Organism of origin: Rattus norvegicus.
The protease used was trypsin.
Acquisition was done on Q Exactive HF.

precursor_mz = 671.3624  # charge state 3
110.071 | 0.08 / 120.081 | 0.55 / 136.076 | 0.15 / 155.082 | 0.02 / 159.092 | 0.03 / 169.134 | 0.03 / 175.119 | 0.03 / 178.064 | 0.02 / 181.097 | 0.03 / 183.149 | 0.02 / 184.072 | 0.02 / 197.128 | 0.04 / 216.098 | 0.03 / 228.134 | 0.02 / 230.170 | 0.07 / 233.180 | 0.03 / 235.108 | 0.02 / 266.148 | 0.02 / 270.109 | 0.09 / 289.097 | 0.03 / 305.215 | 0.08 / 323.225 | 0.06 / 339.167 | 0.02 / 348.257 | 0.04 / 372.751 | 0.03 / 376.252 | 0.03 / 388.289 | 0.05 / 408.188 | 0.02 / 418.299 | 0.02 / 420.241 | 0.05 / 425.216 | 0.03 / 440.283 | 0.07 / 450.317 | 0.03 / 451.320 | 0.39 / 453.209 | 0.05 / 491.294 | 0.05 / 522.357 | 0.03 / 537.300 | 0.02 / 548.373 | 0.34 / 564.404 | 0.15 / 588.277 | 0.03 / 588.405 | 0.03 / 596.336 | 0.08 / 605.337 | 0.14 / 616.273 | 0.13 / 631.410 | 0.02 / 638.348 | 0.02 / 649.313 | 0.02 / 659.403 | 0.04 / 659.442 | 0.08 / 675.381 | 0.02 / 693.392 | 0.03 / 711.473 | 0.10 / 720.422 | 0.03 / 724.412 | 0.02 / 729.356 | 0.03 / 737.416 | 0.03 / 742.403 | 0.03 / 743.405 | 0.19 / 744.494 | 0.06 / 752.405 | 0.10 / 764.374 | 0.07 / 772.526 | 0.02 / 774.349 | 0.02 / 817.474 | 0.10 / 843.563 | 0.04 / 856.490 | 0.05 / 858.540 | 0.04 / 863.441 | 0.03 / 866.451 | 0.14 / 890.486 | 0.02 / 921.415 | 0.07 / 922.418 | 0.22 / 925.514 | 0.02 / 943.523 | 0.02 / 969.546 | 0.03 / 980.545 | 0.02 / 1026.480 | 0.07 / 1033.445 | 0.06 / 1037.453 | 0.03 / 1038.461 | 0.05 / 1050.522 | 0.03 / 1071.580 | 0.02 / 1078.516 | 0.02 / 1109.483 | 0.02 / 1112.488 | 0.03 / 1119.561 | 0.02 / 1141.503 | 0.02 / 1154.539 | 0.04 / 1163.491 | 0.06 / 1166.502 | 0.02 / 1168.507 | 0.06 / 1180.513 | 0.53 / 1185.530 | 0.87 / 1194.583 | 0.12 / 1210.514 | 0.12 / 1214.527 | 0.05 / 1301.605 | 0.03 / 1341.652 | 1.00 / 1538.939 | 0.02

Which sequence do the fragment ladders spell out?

Taking the precursor at m/z 671.3624 with its charge of 3+, we get a neutral mass of 2011.065 Da.

y ladder, starting at 19.018 for water plus a proton, read from the C-terminus:
y1 451.320: +432.302 = K(+304.21)
y2 564.404: +113.084 = L/I
y3 711.473: +147.069 = F
y4 858.540: +147.067 = F
Intact peptide (MH+) less the final y ion: 1153.53 = a gap that this step does not resolve

Beginning at a proton (1.007), read the b ions from the N-terminus:
b1 491.294: +490.287 = W with the terminal +304.21
b2 605.337: +114.043 = N
b3 752.405: +147.068 = F
b4 866.451: +114.046 = N
b5 1026.480: +160.029 = C(+57.02)
b6 1154.539: +128.059 = Q
b7 1301.605: +147.066 = F
From the last b ion to the whole peptide (MH+, less water): 692.46 = a gap that this step does not resolve

Match = (+304.21)-WNFNC(+57.02)QFFIK(+304.21), mass (calc.) = 2011.064 Da. Note that the steps do not separate L from I.

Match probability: 99%
Assigned peaks:
  120.081 immonium F
  159.092 immonium W
  305.215 whole tag
  451.320 y1
  491.294 b1
  564.404 y2
  605.337 b2
  711.473 y3
  724.412 a3
  752.405 b3
  858.540 y4
  866.451 b4
  1026.480 b5
  1154.539 b6
  1301.605 b7